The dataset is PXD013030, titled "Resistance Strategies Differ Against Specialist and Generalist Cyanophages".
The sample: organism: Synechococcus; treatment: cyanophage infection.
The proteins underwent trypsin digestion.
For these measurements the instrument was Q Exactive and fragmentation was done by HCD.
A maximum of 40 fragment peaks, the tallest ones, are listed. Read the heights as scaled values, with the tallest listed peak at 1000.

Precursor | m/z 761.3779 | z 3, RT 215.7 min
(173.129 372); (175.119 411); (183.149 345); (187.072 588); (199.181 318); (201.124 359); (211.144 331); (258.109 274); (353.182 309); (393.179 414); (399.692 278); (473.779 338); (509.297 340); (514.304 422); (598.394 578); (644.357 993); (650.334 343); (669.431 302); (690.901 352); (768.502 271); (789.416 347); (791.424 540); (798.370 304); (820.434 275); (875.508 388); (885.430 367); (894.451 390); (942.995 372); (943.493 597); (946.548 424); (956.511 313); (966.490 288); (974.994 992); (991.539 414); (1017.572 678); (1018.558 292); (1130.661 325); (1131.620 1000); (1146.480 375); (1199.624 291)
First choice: GEFPFTM(ox)GTHGISIFPLGAMR (probable, 90%)
Molecular formula: C104H156N26O28S2
Theoretical neutral mass: 2281.1024 Da
Precursor mass error: +4.2 ppm
Matched intensity: 31%
Bonds covered: 6 of 20
Measured neutral mass: 2281.112 Da
Fragment matches: 175.119 y(1)+ | 187.072 b(2)+ | 644.357 y(6)+ | 650.334 y(18)+++ | 791.424 y(7)+ | 942.995 y(18)-CH4SO++ | 943.493 y(18)-CH4SO++ M+1 | 974.994 y(18)++ | 991.539 y(9)+